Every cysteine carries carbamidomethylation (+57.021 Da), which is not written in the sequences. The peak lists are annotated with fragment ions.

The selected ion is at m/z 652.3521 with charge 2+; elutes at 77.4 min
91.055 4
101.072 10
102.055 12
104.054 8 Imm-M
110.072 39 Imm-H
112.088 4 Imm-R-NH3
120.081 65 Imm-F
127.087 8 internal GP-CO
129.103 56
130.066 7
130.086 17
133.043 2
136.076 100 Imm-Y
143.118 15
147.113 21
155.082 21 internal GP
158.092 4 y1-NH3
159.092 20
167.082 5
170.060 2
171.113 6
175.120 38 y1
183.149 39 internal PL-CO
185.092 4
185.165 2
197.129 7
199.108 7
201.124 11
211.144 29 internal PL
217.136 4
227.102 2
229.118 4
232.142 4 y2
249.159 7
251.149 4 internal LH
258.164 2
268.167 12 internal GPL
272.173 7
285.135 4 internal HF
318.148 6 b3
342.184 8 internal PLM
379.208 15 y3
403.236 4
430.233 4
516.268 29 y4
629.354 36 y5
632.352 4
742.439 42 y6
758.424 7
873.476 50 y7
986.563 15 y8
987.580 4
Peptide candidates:
* YGPLMLLHFGR | 99%
Calculated monoisotopic mass: 1302.6907 Da
Bond coverage: 8 of 10
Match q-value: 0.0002
Precursor neutral mass: 1302.690 Da
Residues whose order the peaks leave open: Y1-P3

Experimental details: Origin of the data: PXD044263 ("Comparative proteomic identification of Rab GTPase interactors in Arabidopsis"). The sample material stems from Arabidopsis thaliana. Enzyme used for proteolysis: trypsin. The data come from Q Exactive.